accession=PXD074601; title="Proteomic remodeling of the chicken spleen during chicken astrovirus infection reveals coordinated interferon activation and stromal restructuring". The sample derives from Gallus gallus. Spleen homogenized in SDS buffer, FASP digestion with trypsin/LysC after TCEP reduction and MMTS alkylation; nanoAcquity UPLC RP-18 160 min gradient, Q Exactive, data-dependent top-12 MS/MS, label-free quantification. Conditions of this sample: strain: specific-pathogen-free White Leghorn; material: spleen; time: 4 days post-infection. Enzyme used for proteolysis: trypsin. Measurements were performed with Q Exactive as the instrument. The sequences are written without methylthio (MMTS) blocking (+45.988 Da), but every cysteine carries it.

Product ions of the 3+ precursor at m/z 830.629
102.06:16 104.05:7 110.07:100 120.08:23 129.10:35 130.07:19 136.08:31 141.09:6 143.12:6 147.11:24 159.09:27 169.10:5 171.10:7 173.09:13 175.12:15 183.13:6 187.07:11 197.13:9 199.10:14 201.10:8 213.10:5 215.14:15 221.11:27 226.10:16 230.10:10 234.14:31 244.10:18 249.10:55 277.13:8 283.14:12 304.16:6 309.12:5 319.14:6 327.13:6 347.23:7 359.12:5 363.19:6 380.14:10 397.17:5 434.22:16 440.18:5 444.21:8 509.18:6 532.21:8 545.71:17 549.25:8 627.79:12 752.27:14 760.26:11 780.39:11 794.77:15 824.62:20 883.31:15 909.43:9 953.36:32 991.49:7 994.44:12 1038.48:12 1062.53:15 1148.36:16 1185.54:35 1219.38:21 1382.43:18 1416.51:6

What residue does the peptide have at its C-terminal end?
Lysine (K)

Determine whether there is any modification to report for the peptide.
No, there is none to report.

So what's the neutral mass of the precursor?
Evaluating 3 × (m/z − 1.00728) gives 2488.865 Da.

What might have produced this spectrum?
1. QHMENEMAHYACDCWDAESK | 99%

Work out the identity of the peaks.
147.11 → y1
234.14 → y2
363.19 → y3
434.22 → y4
549.25 → y5
1148.36 → y9
1219.38 → y10
1382.43 → y11
760.26 → y12^2
397.17 → b3
249.10 → b2-NH3
380.14 → b3-NH3
509.18 → b4-NH3
752.27 → b6-NH3
883.31 → b7-NH3
953.36 → b8-H2O
545.71 → b9-H2O^2
794.77 → b13-H2O^2
824.62 → precursor-H2O^3
102.06 → imm(E)
104.05 → imm(M)
110.07 → imm(H)
136.08 → imm(Y)
159.09 → imm(W)

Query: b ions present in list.
b3.

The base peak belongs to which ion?
The ion imm(H) accounts for m/z 110.07: the immonium ion of histidine.